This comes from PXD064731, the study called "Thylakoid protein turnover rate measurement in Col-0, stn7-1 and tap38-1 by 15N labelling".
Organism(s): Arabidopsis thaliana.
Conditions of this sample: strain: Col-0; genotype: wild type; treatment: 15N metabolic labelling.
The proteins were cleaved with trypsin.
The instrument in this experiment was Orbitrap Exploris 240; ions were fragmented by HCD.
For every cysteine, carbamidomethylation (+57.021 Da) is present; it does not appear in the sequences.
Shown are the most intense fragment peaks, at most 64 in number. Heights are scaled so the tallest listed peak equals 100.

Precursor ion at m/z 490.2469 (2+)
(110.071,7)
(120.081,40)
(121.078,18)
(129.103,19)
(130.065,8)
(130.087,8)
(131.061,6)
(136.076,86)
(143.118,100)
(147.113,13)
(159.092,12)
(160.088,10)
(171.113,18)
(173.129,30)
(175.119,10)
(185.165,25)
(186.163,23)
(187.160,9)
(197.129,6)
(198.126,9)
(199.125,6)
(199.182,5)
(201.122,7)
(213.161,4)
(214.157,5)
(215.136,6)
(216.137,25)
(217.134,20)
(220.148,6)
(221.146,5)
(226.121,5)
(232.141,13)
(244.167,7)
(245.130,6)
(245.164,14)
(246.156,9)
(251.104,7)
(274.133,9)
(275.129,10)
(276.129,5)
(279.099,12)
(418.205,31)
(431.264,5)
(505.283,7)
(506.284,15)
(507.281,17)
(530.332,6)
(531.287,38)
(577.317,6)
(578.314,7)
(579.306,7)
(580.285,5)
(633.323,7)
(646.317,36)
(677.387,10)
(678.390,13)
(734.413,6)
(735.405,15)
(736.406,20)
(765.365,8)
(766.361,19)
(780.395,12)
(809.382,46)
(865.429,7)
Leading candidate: GIYDLGEGR, high, 99%
Modifications: none
Formula: C42H66N12O15
Theoretical neutral mass: 978.4771 Da
Precursor mass error: +2.2 ppm
Cleavages seen: 6 of 8
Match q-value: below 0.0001
Order not shown by the fragments: G1-I2, G6-E7
Interpreted peaks:
(110.071,7) = ?
(120.081,40) = ?
(121.078,18) = ?
(129.103,19) = ?
(130.065,8) = ?
(130.087,8) = ?
(131.061,6) = ?
(136.076,86) = immonium Y
(143.118,100) = a2
(147.113,13) = ?
(159.092,12) = ?
(160.088,10) = ?
(171.113,18) = b2
(173.129,30) = ?
(175.119,10) = y1
(185.165,25) = ?
(186.163,23) = ?
(187.160,9) = ?
(197.129,6) = ?
(198.126,9) = ?
(199.125,6) = ?
(199.182,5) = ?
(201.122,7) = ?
(213.161,4) = ?
(214.157,5) = ?
(215.136,6) = ?
(216.137,25) = ?
(217.134,20) = ?
(220.148,6) = ?
(221.146,5) = ?
(226.121,5) = ?
(232.141,13) = y2
(244.167,7) = ?
(245.130,6) = ?
(245.164,14) = ?
(246.156,9) = ?
(251.104,7) = ?
(274.133,9) = ?
(275.129,10) = ?
(276.129,5) = ?
(279.099,12) = ?
(418.205,31) = y4
(431.264,5) = ?
(505.283,7) = ?
(506.284,15) = ?
(507.281,17) = ?
(530.332,6) = ?
(531.287,38) = y5
(577.317,6) = ?
(578.314,7) = ?
(579.306,7) = ?
(580.285,5) = ?
(633.323,7) = ?
(646.317,36) = y6
(677.387,10) = ?
(678.390,13) = ?
(734.413,6) = ?
(735.405,15) = ?
(736.406,20) = ?
(765.365,8) = ?
(766.361,19) = ?
(780.395,12) = ?
(809.382,46) = y7
(865.429,7) = ?